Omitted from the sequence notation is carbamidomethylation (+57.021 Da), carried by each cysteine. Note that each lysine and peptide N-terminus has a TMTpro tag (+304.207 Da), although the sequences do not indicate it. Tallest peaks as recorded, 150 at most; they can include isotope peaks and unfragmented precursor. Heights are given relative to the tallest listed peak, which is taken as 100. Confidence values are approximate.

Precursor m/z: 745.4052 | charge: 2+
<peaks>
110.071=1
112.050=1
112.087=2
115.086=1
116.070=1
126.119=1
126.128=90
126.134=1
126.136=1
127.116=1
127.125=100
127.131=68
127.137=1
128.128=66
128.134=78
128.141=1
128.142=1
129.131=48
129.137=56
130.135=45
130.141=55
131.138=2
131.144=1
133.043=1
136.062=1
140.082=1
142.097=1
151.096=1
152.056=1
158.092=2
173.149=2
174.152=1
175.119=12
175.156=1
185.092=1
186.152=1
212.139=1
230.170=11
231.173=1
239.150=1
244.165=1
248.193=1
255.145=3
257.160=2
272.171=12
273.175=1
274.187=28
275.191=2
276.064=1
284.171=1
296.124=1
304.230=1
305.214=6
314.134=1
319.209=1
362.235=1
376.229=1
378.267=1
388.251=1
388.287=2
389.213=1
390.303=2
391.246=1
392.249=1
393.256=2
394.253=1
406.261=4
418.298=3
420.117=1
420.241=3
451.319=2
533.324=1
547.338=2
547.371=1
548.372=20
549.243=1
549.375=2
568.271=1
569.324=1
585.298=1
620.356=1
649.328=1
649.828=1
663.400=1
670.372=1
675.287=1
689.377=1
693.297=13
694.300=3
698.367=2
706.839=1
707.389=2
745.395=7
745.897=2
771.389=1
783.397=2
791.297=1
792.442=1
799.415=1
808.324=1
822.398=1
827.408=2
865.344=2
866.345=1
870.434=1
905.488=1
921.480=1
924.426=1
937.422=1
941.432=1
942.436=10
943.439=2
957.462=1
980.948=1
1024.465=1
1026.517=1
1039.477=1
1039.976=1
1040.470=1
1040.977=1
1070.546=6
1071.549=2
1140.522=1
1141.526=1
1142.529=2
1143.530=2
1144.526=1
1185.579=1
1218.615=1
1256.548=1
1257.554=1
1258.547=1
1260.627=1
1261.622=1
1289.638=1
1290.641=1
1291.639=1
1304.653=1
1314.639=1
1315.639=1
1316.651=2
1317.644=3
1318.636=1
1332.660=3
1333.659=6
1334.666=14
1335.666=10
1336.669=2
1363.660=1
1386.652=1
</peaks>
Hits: {"TYEEDPK": "secure"}
Theoretical neutral mass: 1488.7957 Da; Mass error: +0.1 ppm; Intensity explained: 74%; Species: Homo sapiens; Order not shown by the fragments: none
Ions assigned:
| m/z | ion |
|---|---|
| 451.319 | y1+ |
| 548.372 | y2+ |
| 663.400 | y3+ |
| 792.442 | y4+ |
| 921.480 | y5+ |
| 406.261 | b1+ |
| 569.324 | b2+ |
| 698.367 | b3+ |
| 827.408 | b4+ |
| 942.436 | b5+ |
| 924.426 | b5-H2O+ |
| 378.267 | a1+ |
| 670.372 | a3+ |
| 799.415 | a4+ |
| 305.214 | tag ion |
| 126.119 | tag reporter |
| 126.128 | tag reporter |
| 126.134 | tag reporter |
| 126.136 | tag reporter |
| 127.125 | tag reporter |
| 127.131 | tag reporter |
| 127.137 | tag reporter |
| 128.128 | tag reporter |
| 128.134 | tag reporter |
| 128.141 | tag reporter |
| 128.142 | tag reporter |
| 129.131 | tag reporter |
| 129.137 | tag reporter |
| 130.135 | tag reporter |
| 130.141 | tag reporter |
| 131.138 | tag reporter |
| 131.144 | tag reporter |
| 549.375 | y2+ isotope |
| 943.439 | b5+ isotope |
Probable second peptide in the scan: IECDDKGDGSCDVR, 3+, precursor 745.36. Ions: y1+ 175.119, y2+ 274.187, y3+ 389.213, b2+ 547.338, y4+ 549.243, y6+ 693.297, y7+ 808.324, b4+ 822.398, y8+ 865.344, b5+ 937.422

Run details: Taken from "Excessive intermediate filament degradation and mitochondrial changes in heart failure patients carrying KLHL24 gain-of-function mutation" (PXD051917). organism=Homo sapiens. Proteolysis: trypsin. Instrument: Orbitrap Exploris 480, HCD.